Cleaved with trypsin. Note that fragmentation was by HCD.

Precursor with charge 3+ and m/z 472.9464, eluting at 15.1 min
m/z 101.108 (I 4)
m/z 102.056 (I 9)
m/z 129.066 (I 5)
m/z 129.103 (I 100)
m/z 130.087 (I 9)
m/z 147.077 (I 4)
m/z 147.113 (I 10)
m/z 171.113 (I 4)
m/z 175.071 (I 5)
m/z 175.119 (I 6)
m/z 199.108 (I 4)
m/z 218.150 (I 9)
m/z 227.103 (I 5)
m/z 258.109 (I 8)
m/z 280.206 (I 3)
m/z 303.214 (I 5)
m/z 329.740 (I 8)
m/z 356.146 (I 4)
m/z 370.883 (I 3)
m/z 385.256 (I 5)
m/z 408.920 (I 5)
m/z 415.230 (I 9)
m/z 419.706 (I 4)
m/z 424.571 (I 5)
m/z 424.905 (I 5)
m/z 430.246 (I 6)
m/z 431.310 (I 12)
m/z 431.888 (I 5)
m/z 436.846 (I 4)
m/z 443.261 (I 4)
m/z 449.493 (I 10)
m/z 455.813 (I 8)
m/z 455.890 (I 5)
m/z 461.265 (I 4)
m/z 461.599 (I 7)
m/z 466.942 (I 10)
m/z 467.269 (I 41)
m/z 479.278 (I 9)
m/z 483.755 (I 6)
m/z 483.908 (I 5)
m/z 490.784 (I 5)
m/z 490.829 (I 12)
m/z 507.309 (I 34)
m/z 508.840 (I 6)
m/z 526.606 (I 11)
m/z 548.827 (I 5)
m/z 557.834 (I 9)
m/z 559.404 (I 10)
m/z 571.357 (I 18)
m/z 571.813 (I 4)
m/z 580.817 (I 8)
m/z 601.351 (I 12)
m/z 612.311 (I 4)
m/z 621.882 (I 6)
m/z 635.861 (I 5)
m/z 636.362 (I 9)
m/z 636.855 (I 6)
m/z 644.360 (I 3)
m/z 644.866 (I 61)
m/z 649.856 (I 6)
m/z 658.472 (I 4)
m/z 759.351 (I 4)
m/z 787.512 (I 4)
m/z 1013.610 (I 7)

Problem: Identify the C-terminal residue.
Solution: Residue: lysine (K).

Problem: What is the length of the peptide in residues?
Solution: 12 residues long.

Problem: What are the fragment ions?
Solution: 101.108 is a_1, 102.056 is Imm-E, 129.103 is y_1-H2O, 130.087 is y_1-NH3, 147.077 is internal SS-CO, 147.113 is y_1, 175.071 is internal SS, 199.108 is b_2-NH3, 227.103 is internal PE, 280.206 is y_4++, 303.214 is y_2, 329.740 is y_5++, 356.146 is internal PEE, 385.256 is y_6-H2O++, 430.246 is y_11+++, 431.310 is y_3, 466.942 is precursor-H2O+++, 467.269 is precursor-NH3+++, 507.309 is y_8++, 548.827 is y_9-H2O++, 557.834 is y_9++, 559.404 is y_4, 601.351 is y_10++, 635.861 is b_11++, 644.866 is y_11++, 658.472 is y_5, 759.351 is b_7, 787.512 is y_6, 1013.610 is y_8

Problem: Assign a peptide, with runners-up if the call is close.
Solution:
  KSSTPEEVKKRK - firm